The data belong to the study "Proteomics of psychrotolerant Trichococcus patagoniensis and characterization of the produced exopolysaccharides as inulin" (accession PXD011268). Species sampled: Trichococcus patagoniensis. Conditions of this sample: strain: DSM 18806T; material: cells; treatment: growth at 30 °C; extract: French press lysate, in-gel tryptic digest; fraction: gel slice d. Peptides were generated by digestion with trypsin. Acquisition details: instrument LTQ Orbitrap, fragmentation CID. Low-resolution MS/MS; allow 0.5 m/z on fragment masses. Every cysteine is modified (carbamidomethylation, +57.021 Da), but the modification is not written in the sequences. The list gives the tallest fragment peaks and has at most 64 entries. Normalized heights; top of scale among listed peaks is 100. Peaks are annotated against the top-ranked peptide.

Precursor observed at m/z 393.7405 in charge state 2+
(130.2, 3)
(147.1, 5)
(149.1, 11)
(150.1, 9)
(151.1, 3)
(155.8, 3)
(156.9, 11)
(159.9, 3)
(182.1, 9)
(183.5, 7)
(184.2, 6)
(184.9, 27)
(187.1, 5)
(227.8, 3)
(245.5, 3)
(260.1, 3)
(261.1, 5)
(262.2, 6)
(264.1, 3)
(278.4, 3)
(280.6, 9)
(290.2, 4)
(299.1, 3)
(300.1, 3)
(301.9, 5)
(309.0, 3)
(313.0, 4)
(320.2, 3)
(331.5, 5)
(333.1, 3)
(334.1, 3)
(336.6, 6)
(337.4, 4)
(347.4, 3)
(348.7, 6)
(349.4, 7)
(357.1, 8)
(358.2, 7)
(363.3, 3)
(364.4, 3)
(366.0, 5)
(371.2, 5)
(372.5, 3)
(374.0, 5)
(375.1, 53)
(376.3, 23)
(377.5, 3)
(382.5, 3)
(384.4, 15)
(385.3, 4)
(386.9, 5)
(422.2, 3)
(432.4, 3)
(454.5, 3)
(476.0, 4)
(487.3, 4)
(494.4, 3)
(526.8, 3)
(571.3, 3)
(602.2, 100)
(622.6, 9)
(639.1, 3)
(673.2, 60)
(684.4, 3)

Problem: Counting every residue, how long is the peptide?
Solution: Length: 7 residues.

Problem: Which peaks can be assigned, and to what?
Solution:
147.1: y1
156.9: a2
184.9: b2
260.1: y2
384.4: prec-H2O^2
487.3: y4
602.2: y5
673.2: y6

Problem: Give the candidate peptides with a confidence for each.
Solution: {"IADNLLK": "85%"}

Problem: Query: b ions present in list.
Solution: b2.

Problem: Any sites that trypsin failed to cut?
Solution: No missed cleavages.

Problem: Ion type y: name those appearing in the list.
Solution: y1, y2, y4, y5 and y6.